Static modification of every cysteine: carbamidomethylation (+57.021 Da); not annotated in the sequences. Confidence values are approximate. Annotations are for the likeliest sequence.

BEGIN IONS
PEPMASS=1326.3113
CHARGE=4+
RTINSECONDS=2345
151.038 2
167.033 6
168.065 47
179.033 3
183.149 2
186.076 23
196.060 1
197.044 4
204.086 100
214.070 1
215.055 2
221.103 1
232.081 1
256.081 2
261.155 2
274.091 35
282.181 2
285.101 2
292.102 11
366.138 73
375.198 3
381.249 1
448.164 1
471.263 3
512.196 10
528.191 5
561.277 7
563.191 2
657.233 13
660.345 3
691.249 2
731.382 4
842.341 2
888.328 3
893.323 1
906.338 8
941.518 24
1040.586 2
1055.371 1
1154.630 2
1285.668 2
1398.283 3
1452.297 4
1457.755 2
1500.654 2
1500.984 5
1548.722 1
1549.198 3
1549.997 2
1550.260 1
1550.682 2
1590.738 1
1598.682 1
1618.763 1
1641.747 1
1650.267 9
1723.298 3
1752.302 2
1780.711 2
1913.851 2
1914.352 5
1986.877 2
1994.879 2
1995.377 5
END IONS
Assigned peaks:
  261.155 y3
  375.198 y4
  561.277 y5
  660.345 y6
  731.382 y7
  941.518 y9
  471.263 y9 2+
  1040.586 y10
  1154.630 y11
  1285.668 y12
  1457.755 y14
  285.101 b2
  448.164 b3
  563.191 b4
  691.249 b5
  906.338 b7
  221.103 b2-CH4SO
  842.341 b7-CH4SO
  888.328 b7-H2O
  168.065 HexNAc-2H2O oxonium
  186.076 HexNAc-H2O oxonium
  204.086 HexNAc oxonium
  274.091 NeuAc-H2O oxonium
  292.102 NeuAc oxonium
  366.138 HexHexNAc oxonium
  512.196 HexHexNAcFuc oxonium
  528.191 Hex2HexNAc oxonium
  657.233 HexHexNAcNeuAc oxonium
  1548.722 Y0 2+
  1650.267 Y1 2+
  1723.298 Y1+Fuc 2+
  1913.851 Y4 2+
  1994.879 Y5 2+
  282.181 internal PIA
  381.249 internal VPIA
  1914.352 Y4 2+ iso1
  1995.377 Y5 2+ iso1
Sequence: M[Oxidation]HYDQSQPPYYNVTAMNVPIAVWNGGK, glycosylated (about 2206 Da of glycan, composition uncertain) [90%]
Measured neutral mass: 5301.216 Da

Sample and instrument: The sample was digested using trypsin. For these spectra the fragmentation method was HCD.